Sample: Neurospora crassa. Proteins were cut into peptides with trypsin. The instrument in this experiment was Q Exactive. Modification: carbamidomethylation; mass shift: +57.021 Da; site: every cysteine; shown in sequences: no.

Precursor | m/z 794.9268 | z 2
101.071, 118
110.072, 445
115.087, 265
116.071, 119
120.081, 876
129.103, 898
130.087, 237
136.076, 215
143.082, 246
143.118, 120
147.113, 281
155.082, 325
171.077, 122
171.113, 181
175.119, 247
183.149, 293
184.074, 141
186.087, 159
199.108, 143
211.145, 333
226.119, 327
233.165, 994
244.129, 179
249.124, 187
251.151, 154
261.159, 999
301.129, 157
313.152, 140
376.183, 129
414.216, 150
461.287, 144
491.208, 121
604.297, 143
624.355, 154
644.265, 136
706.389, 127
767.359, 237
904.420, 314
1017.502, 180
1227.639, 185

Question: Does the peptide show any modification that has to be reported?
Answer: No, none to report.

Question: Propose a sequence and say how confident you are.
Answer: IFTPLLHYLDDNK
Match confidence: 99%

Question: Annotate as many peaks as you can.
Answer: 110.072 = Imm-H | 120.081 = Imm-F | 129.103 = y1-H2O | 130.087 = y1-NH3 | 136.076 = Imm-Y | 147.113 = y1 | 171.113 = internal-TP-CO | 183.149 = internal-PL-CO | 199.108 = internal-TP | 211.145 = internal-PL | 233.165 = a2 | 244.129 = y2-NH3 | 249.124 = internal-FT | 251.151 = internal-LH | 261.159 = b2 | 301.129 = internal-HY | 376.183 = y3 | 414.216 = internal-LHY | 461.287 = internal-PLLH | 491.208 = y4 | 604.297 = y5 | 624.355 = internal-PLLHY | 767.359 = y6 | 904.420 = y7 | 1017.502 = y8 | 1227.639 = y10

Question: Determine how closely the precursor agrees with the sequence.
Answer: Expected m/z 794.9221; deviation +5.9 ppm.

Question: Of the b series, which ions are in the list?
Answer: b2.

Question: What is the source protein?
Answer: Glucose-6-phosphate 1-dehydrogenase (NCU09111, Q7RV86), residues 446 to 458.